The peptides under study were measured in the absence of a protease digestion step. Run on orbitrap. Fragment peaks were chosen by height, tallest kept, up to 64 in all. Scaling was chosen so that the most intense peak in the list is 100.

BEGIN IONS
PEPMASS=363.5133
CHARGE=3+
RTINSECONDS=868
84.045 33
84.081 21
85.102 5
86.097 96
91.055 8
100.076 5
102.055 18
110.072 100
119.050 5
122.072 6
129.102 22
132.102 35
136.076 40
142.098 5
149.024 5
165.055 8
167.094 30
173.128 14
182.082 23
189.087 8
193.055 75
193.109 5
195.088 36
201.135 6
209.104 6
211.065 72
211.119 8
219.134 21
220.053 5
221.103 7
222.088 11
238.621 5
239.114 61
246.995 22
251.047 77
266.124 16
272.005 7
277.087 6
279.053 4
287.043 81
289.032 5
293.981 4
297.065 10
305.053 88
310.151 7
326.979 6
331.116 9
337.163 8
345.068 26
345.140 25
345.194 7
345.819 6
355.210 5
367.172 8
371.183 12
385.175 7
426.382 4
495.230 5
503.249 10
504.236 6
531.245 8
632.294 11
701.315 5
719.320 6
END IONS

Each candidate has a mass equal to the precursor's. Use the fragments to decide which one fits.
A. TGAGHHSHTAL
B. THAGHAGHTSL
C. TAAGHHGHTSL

THAGHAGHTSL, choice B. Tally of matched b and y ions: 1 for A, 8 for B and 4 for C.

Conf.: near certain, 99%
Ions assigned: 132.102: y1, 219.134: y2, 239.114: b2, 310.151: b3, 367.172: b4, 504.236: b5, 632.294: b7, 385.175: b8++, 221.103: b2-H2O, 211.119: a2, 266.124: int(HAG), 337.163: int(AGHA), 86.097: L/I immonium, 110.072: H immonium